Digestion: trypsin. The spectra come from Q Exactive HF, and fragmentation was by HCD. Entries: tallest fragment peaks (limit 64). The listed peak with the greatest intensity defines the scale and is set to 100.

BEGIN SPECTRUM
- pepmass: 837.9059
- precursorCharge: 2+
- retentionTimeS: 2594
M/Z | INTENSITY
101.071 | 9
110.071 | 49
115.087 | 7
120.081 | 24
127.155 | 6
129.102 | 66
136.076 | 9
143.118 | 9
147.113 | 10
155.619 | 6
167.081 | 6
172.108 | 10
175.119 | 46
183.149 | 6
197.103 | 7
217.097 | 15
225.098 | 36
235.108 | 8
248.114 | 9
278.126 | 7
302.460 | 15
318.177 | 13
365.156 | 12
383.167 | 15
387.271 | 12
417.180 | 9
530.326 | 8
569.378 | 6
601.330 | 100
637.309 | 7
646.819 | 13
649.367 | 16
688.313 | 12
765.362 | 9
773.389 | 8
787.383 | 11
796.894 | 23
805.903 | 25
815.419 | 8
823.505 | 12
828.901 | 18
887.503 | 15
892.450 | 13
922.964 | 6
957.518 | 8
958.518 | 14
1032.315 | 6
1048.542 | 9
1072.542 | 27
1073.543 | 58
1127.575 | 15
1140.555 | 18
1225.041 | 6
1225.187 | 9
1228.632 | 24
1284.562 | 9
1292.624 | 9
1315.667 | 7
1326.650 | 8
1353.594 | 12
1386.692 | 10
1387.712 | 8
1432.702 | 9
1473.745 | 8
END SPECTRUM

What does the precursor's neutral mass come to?
The neutral mass is 1673.797 Da, from (m/z − 1.00728) × 2.

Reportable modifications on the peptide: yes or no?
Yes, the peptide has oxidation on M6.

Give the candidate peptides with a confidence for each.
{"HSASPM[Oxidation]GVQDFDIVR": "90%"}

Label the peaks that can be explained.
175.12 [y1] | 387.27 [y3] | 649.37 [y5] | 892.45 [y7] | 1048.54 [y9] | 1292.62 [y11] | 646.82 [y11^2+] | 225.10 [b2] | 383.17 [b4] | 1228.63 [y11-64] | 1315.67 [y12-64] | 1386.69 [y13-64] | 278.13 [b3-18] | 365.16 [b4-18] | 197.10 [a2] | 805.90 [precursor-64^2+] | 828.90 [precursor-18^2+] | 101.07 [immonium Q] | 110.07 [immonium H] | 120.08 [immonium F]

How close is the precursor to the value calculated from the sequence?
Against the calculated m/z of 837.8989, the error is +8.4 ppm.

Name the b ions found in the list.
b2 and b4.

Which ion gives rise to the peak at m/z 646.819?
Peak at m/z 646.819, assigned y11^2+: the last 11 residues (PMGVQDFDIVR), charge 2+.